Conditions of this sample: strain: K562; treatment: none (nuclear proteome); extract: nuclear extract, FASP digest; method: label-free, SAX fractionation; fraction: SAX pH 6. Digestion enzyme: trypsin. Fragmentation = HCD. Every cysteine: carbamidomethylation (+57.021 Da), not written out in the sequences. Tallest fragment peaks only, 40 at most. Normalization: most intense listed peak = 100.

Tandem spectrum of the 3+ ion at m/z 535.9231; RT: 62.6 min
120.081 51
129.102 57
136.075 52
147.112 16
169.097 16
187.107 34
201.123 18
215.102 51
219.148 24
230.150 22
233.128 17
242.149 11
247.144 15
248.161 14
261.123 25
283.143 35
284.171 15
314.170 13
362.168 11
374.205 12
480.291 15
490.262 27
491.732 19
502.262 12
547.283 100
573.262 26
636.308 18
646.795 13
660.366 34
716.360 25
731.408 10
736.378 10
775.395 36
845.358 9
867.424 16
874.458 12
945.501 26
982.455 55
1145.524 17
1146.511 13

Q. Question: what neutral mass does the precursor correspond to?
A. The value is 1604.747 Da, the product of (m/z − 1.00728) and 3.

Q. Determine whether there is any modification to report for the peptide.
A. Yes: deamidation on N6.

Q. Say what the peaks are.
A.
147.112: y1 +K
284.171: y2 +H
480.291: y4 +PV
867.424: y8
982.455: y9 +N(+0.98)
491.732: y9^2
1145.524: y10 +Y
573.262: y10^2
646.795: y11^2 +F
215.102: b2 +VD
314.170: b3 +V
129.102: y1-H2O
187.107: a2
362.168: int(DVF)
120.081: F immonium
136.075: Y immonium

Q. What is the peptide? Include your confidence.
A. VDVFYN(+0.98)GENSPVHK (prob. 0.99)

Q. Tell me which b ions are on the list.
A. b2 and b3.

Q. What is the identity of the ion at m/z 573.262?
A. The peak at m/z 573.262 belongs to y10^2, i.e. the last 10 residues (YNGENSPVHK), charge 2+.